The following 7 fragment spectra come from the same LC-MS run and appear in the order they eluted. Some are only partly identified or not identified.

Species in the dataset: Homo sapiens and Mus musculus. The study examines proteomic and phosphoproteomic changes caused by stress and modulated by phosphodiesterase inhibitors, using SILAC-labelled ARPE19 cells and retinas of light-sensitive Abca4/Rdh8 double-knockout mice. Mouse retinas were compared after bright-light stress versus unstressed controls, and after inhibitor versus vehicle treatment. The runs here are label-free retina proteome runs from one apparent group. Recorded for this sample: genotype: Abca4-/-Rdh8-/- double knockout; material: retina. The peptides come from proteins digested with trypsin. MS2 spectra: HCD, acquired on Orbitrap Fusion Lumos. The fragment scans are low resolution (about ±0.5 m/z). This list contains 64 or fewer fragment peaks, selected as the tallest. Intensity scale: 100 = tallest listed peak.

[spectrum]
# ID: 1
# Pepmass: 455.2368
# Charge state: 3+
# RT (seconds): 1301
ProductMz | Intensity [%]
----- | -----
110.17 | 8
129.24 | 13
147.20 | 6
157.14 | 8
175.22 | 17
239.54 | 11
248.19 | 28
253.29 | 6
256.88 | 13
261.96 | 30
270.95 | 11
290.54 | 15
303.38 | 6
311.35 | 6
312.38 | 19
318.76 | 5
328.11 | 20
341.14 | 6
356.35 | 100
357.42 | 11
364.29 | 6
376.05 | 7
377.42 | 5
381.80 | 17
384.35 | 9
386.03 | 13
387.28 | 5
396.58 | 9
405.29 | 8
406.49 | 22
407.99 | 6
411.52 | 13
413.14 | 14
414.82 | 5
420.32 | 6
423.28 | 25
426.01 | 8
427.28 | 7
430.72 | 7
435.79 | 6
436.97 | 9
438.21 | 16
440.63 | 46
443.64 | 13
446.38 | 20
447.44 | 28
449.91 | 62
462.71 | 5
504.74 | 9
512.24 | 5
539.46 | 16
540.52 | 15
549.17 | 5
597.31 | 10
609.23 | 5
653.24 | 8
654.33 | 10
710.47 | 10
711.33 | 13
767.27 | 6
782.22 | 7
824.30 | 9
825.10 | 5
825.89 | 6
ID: QQAIPDSTVEFK isolated at M+1
Confidence in the match: 99%
Molecular formula: C60H95N15O21 | Explained intensity: 15% | Cleavages seen: 6 of 11
Peak identities:
147.20  y1
261.96  y4 2+
312.38  y5 2+
328.11  b3
413.14  y7 2+ or a4
423.28  y3
653.24  b6
710.47  y6

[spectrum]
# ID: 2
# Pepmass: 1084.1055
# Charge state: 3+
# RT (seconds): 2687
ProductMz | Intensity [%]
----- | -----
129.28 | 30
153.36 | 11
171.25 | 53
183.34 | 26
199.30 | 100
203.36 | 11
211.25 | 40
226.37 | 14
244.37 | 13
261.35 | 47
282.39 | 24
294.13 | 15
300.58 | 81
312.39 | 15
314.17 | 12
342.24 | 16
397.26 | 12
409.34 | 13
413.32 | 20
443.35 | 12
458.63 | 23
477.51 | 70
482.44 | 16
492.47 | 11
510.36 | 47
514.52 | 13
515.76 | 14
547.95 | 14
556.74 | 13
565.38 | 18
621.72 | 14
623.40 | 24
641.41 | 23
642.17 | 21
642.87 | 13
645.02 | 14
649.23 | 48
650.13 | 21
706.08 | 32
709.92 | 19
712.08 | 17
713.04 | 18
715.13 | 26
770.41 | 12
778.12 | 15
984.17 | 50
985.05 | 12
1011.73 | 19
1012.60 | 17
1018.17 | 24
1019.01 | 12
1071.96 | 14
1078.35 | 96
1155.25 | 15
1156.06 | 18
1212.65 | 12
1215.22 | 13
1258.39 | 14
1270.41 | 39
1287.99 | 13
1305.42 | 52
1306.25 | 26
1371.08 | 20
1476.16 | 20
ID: TPTPLMAN(+0.98)DSTETSEAGEEEEDHEGDSENK
Confidence in the match: 60%
Peak identities:
129.28  y1-H2O
171.25  a2
199.30  b2
244.37  y2-NH3
261.35  y2
282.39  b3-H2O
397.26  b4
458.63  y8 2+
477.51  y4
482.44  a5
492.47  b5-H2O
510.36  b5
623.40  b6-H2O
641.41  b6
645.02  y11 2+
649.23  y6
650.13  y6 13C
1011.73  b10-H2O
1078.35  precursor-H2O 3+
1155.25  y21 2+
1212.65  y22 2+
1270.41  y23 2+
1305.42  y24 2+
1371.08  y25 2+
1476.16  y27 2+

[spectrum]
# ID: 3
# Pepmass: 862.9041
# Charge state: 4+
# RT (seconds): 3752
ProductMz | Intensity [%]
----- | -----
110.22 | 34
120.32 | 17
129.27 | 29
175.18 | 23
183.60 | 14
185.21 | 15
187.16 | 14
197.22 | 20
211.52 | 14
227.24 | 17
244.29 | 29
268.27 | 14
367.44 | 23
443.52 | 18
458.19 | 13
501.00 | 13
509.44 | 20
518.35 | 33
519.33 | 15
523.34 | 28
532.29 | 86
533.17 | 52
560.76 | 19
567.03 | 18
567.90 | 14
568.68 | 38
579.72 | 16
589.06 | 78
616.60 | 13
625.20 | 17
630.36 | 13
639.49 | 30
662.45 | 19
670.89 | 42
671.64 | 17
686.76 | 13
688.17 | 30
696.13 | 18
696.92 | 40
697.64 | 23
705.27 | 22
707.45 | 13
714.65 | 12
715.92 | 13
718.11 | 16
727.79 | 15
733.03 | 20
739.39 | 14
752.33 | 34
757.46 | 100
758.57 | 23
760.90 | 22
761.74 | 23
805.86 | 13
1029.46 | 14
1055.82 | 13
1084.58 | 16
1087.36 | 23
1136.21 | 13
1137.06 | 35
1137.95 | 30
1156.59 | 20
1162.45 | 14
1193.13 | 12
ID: EGSSHNWQHITDQIGM(+15.99)FC(+57.02)FTGLKPEQVER isolated at M+1
Confidence in the match: 65%
Peak identities:
110.22  immonium H
120.32  immonium F
175.18  y1
187.16  b2
443.52  y7 2+
532.29  b9 2+
589.06  b10 2+
639.49  b11 2+
662.45  b17 3+
696.92  b12 2+
715.92  b18 3+
739.39  y6-H2O
757.46  y6
758.57  y6 13C
760.90  b13 2+
805.86  y13 2+
1055.82  y9
1156.59  y10
1193.13  y20 2+

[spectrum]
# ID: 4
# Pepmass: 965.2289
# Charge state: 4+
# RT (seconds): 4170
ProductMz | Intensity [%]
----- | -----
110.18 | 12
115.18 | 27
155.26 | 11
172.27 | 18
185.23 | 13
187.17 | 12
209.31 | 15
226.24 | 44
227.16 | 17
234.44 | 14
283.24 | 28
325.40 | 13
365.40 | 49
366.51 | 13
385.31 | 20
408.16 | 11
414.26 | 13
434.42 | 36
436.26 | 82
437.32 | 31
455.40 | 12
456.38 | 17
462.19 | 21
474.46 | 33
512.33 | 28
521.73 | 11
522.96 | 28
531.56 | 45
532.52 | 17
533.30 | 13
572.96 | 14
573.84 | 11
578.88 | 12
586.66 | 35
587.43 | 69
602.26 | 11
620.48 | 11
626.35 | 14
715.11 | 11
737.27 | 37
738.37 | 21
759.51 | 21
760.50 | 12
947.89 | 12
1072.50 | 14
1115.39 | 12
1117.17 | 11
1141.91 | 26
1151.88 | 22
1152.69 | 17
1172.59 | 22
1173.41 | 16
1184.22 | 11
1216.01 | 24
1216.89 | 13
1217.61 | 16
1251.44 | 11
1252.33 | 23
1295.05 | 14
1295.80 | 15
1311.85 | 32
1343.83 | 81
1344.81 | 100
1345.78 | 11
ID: VQHAPPEMGPQPSAEASWQFFM(+15.99)SDKPLN(+0.98)LSVSLSK
Confidence in the match: 30%
Next best: VQHAPPEMGPQPSAEASWQFFM(+15.99)SDKPLNLSVSLSK isolated at M+1, probability 30%; VQHAPPEMGPQPSAEASWQ(+0.98)FFM(+15.99)SDKPLNLSVSLSK, probability 25%
Organism: Mus musculus
Peak identities for the first candidate:
110.18  immonium H
234.44  y2
365.40  b3
366.51  b3 13C
434.42  y4
436.26  b4
437.32  b4 13C
474.46  b9 2+
522.96  b10 2+
620.48  y6
759.51  b7
760.50  b7 13C
1072.50  y18 2+
1141.91  y31 3+
1151.88  y20 2+
1172.59  b11
1173.41  b11 13C
1216.01  y21 2+
1295.05  y23 2+
1343.83  y24 2+

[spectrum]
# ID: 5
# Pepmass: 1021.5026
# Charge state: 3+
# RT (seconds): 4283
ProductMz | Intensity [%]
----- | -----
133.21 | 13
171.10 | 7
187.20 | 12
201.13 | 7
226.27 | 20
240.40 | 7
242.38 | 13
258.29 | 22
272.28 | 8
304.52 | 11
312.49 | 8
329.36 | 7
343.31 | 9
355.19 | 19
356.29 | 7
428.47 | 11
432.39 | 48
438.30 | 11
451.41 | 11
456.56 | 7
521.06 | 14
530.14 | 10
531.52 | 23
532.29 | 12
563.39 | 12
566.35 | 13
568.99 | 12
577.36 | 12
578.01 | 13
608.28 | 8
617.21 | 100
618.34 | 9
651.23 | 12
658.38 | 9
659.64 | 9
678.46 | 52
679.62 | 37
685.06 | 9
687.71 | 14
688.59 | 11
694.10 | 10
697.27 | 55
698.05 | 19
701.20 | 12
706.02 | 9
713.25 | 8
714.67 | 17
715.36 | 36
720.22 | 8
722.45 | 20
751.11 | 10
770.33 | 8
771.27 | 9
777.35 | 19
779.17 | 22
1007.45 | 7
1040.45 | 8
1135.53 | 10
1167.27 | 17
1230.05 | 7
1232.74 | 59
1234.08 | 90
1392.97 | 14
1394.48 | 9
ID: LSHLDYDITLQEAGLC(+57.02)PQETVFVQER isolated at M+1
Confidence in the match: 75%
Next best: LSHLDYDITLQ(+0.98)EAGLC(+57.02)PQETVFVQER, probability 15%
The 1 Da shift has two readings: isotope or deamidation.
Peak identities for the first candidate:
201.13  b2
226.27  b4 2+
432.39  y3
451.41  b4
530.14  b9 2+
531.52  y4
566.35  b5
617.21  y10 2+
678.46  y5
697.27  y11 2+
777.35  y6
779.17  b14 2+
1007.45  y8
1135.53  y9
1167.27  y20 2+
1232.74  y10
1392.97  y11

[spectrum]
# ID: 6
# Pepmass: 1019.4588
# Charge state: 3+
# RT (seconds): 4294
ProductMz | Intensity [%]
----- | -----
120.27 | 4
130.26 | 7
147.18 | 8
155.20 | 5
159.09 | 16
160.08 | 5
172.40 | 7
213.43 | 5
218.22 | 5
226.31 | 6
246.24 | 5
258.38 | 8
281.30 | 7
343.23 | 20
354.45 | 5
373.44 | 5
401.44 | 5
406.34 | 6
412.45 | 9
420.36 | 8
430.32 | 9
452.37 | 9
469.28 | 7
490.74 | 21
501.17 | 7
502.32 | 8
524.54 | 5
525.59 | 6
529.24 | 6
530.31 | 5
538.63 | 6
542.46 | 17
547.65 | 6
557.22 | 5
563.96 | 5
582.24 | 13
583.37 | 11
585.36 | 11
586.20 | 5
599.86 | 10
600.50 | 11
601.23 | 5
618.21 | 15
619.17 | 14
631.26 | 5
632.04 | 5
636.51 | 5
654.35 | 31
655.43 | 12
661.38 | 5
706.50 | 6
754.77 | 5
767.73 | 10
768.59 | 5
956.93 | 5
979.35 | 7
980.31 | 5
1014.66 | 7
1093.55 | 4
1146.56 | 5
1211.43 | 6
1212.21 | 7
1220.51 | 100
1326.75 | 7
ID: STSGPGMPMNWPQ(+0.98)FEEWNPDLPHTTAK
Confidence in the match: 35%
Next best: STSGPGMPMN(+0.98)WPQFEEWNPDLPHTTAK, probability 25%; STSGPGMPMNWPQFEEWN(+0.98)PDLPHTTAK, probability 15%
These differ only in where the modification sits.
Peak identities for the first candidate:
120.27  immonium F
130.26  y1-NH3
147.18  y1
159.09  immonium W
218.22  y2
258.38  b3-H2O
412.45  b5-H2O
420.36  y4
430.32  b5
469.28  b6-H2O
490.74  y9 2+
600.50  b7-H2O
618.21  b7
636.51  y6-H2O
654.35  y6
655.43  y6 13C
767.73  y7
768.59  y7 13C
1093.55  y10
1146.56  b11
1220.51  y20 2+

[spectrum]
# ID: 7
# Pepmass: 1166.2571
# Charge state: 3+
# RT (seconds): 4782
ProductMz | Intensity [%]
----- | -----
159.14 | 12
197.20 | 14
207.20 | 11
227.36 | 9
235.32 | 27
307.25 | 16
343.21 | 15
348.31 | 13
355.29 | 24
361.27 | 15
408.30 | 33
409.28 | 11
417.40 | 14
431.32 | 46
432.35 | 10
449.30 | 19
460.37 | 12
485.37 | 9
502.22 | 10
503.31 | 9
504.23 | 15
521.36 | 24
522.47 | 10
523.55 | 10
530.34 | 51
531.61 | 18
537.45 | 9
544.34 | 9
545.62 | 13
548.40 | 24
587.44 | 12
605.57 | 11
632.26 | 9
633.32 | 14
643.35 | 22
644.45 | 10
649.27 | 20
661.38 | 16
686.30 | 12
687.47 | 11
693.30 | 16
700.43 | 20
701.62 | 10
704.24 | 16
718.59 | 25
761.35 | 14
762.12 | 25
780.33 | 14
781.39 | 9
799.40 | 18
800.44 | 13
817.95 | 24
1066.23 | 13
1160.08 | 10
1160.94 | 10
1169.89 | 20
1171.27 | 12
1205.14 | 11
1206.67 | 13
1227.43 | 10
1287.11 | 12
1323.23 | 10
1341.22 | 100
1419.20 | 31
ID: AYLTVLGVPEKPQISGFSSPVMEGDLMQLTC(+57.02)K isolated at M+1
Confidence in the match: 70%
Next best: AYLTVLGVPEKPQ(+0.98)ISGFSSPVMEGDLMQLTC(+57.02)K, probability 10%
Peak identities for the first candidate:
207.20  a2
235.32  b2
307.25  y2
348.31  b3
408.30  y3
409.28  y3 13C
431.32  b4-H2O
432.35  b4-H2O 13C
449.30  b4
521.36  y4
522.47  y4 13C
530.34  b5-H2O
548.40  b5
649.27  y5
661.38  b6
700.43  b7-H2O
701.62  b7-H2O 13C
718.59  b7
780.33  y6
781.39  y6 13C
1160.08  precursor-H2O 3+
1227.43  y22 2+